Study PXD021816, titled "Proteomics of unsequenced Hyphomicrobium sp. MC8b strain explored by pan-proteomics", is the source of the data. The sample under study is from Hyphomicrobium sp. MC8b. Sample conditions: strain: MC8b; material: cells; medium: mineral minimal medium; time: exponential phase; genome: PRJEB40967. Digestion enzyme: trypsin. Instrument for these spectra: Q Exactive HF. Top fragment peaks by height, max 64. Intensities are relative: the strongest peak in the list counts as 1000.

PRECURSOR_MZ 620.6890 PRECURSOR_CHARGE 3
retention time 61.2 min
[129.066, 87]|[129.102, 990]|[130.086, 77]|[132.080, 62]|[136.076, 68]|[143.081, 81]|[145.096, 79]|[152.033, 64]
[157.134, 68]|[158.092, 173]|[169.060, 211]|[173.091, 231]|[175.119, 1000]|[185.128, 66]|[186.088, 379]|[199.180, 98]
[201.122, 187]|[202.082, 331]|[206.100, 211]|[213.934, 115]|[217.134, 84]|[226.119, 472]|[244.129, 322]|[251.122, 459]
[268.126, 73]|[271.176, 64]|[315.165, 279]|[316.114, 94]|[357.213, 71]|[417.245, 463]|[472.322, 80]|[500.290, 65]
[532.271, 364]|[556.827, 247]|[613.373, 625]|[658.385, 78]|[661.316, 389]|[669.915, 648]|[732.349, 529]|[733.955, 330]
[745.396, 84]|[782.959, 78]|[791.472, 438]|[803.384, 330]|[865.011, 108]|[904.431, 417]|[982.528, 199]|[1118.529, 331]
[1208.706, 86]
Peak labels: 158.092 is y1-NH3, 175.119 is y1, 251.122 is a2, 271.176 is y2-NH3, 357.213 is internal DKI, 472.322 is y4, 500.290 is y9(2+), 556.827 is y10(2+), 613.373 is y11(2+), 658.385 is y6, 669.915 is y12(2+), 733.955 is y13(2+), 782.959 is y14-NH3(2+), 791.472 is y14(2+), 865.011 is y15(2+), 982.528 is y9-NH3, 1208.706 is y11-NH3
Peptide candidates:
#1 MFDKILIANRGEIALR (99%)
Chemical formula: C83H142N24O22S; Precursor mass error: +0.0 ppm; Explained intensity: 38%; Bond coverage: 10 of 15; Residues whose order the peaks leave open: A8-R10, G11-E12, I13-L15
Probably mixed in: GQSNLLKDVTAAEDLER (3+), giving 186.088 is b2, 417.245 is y3, 532.271 is y4, 661.316 is y5, 732.349 is y6, 803.384 is y7, 904.431 is y8, 1118.529 is y10